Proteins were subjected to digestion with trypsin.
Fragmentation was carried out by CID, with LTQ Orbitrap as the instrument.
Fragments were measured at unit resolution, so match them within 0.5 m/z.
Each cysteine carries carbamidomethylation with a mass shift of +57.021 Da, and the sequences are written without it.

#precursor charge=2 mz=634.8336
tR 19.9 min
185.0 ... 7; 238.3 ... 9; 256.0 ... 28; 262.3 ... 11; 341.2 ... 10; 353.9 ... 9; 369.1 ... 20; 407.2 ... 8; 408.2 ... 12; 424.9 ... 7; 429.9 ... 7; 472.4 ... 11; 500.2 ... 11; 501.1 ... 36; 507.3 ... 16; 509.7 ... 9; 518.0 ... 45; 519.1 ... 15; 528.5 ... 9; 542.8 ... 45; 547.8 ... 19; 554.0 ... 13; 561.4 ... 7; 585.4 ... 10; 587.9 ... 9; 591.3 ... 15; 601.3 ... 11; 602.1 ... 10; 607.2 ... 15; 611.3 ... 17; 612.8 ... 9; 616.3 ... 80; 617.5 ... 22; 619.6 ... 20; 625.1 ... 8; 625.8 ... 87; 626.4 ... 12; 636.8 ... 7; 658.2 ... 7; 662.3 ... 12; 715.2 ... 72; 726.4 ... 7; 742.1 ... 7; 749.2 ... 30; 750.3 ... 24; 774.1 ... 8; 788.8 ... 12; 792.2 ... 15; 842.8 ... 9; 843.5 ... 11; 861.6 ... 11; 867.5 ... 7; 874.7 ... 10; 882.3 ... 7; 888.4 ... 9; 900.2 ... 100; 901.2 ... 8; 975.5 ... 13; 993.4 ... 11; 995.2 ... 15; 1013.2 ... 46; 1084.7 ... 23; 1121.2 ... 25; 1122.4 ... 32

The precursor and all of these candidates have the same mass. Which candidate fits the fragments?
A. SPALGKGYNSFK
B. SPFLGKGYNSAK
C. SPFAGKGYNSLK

SPALGKGYNSFK, listed as A. Number of matched b and y ions: 19 for A, 6 for B and 8 for C.

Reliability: confident
Matched peaks:
m/z 658.2: y5
m/z 715.2: y6
m/z 843.5: y7
m/z 900.2: y8
m/z 1013.2: y9
m/z 507.3: y9^2
m/z 542.8: y10^2
m/z 591.3: y11^2
m/z 185.0: b2
m/z 256.0: b3
m/z 369.1: b4
m/z 554.0: b6
m/z 611.3: b7
m/z 888.4: b9
m/z 975.5: b10
m/z 1122.4: b11
m/z 882.3: y8-18
m/z 341.2: a4
m/z 625.8: precursor-18^2
m/z 901.2: y8 M+1